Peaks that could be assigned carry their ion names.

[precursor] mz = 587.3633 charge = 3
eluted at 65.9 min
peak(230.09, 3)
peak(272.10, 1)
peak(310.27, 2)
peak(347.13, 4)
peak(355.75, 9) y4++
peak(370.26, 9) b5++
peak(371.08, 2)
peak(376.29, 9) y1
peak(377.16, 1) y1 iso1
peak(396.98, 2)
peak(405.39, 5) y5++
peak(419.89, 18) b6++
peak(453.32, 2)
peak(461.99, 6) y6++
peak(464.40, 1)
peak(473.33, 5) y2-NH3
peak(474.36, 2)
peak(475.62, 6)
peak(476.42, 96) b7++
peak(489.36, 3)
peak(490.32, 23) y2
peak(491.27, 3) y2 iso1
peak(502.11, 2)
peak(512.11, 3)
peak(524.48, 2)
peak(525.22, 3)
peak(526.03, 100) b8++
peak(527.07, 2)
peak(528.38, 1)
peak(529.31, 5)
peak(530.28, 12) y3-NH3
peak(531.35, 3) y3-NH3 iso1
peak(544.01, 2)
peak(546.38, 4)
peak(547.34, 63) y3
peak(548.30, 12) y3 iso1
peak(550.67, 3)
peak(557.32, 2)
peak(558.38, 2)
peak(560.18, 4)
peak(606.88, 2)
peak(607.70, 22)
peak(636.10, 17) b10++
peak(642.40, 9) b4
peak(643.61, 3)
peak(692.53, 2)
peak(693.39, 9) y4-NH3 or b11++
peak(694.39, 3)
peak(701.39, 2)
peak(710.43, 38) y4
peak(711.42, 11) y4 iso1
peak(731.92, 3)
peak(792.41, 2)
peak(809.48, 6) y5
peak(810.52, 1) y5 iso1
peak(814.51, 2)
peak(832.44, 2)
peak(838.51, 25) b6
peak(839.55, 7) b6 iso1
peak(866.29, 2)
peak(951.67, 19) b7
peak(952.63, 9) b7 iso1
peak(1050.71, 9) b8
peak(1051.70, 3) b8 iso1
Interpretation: (tmt)-LADIPVLVYGNK(tmt)
How sure: 99%
Elemental formula: C77[13C]8H140N16[15N]2O21; Precursor mass error: +1.8 ppm; Matched intensity: 84%; Bond coverage: 8 of 11; Precursor neutral mass: 1759.068 Da; Stretches of unproven order: L1-I4

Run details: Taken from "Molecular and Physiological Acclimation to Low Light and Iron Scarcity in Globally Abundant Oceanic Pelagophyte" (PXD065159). The sample was obtained from Pelagomonas calceolata. The sample: strain: CCMP1756; material: cells; medium: Aquil synthetic seawater; mixed conditions: iron replete, deplete and resupply at high and low light, day and night, plus pooled reference; fraction: 9. Proteins were cut into peptides with trypsin. MS instrument: LTQ Orbitrap Velos | fragmentation: CID. MS2 resolution: low (0.5 m/z tolerance).